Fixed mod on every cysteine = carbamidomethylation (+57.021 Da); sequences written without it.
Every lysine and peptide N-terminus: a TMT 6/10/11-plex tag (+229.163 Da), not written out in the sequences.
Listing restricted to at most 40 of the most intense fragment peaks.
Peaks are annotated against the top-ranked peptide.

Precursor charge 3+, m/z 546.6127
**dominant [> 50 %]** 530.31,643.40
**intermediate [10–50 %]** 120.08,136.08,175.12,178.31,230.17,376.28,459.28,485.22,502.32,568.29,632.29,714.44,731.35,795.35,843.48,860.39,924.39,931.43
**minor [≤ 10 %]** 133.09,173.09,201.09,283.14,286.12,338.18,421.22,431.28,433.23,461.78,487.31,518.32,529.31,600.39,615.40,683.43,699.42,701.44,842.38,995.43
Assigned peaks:
mz,ion
530.31,b4
643.40,b5
731.35,y5-64
459.28,b3
136.08,immonium Y
714.44,b6
632.29,y4
568.29,y4-64
860.39,y6-64
843.48,b7
795.35,y5
931.43,y7-64
120.08,immonium F
502.32,a4
924.39,y6
175.12,y1
230.17,intact tag
485.22,y3
338.18,y2
615.40,a5
995.43,y7
201.09,internal AE
421.22,y3-64
173.09,internal AE-28
431.28,a3
Best candidate: TGAALAEYFM[+15.9949]YR
Assignment confidence: 0.99
PTMs: oxidation on M10
Formula: C72[13C]4H113N16[15N]O21S
Calculated monoisotopic mass: 1636.8122 Da
Precursor error: +2.5 ppm
Explained intensity: 85%
Cleavages seen: 9 of 11
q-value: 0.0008
Protein: ATP synthase subunit alpha, chloroplastic (atpA, P56757)
Position in protein: 242-253
Termini: one end was not made by the enzyme

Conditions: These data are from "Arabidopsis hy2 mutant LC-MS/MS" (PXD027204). The sample comes from Arabidopsis thaliana. Sample details: strain: Col-4; material: seedlings; genotype: wild type; medium: half-strength Murashige and Skoog, 1% sucrose, agar; fraction: 5. Peptides were produced with trypsin as the protease. Instrument: Orbitrap Fusion Lumos; fragmentation: HCD.